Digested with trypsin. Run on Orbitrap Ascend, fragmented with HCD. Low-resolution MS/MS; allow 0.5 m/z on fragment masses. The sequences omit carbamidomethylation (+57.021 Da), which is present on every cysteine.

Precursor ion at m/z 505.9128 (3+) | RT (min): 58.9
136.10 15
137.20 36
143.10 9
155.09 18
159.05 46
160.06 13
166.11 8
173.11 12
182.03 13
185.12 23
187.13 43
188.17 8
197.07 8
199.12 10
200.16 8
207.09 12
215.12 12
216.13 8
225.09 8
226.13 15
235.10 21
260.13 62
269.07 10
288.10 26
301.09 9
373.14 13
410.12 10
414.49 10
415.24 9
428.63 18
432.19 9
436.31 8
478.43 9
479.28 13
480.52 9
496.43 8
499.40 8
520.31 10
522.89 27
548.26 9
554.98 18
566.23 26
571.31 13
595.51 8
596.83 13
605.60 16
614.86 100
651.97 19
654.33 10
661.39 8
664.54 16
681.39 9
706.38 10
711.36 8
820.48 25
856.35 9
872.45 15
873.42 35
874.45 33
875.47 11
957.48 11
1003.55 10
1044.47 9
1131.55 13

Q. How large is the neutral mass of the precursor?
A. Multiplying (m/z − 1.00728) by 3 gives a neutral mass of 1514.717 Da.

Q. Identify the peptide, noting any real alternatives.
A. TWPSSHNWFFAK(+8)
Estimated confidence: very strong, 99%
Also possible: -

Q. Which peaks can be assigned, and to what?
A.
ion	m/z
y1-18	137.20
y1	155.09
imm W	159.05
y3^2+	187.13
y2	226.13
a2	260.13
b2	288.10
y3	373.14
y7^2+	479.28
y4	520.31
y8^2+	522.89
y9^2+	566.23
y10^2+	614.86
b11^2+	681.39
y5	706.38
y6	820.48
y7	957.48
y8	1044.47
y9	1131.55

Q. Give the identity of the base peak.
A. The peak at m/z 614.86 is y10^2+: the last 10 residues (PSSHNWFFAK), charge 2+.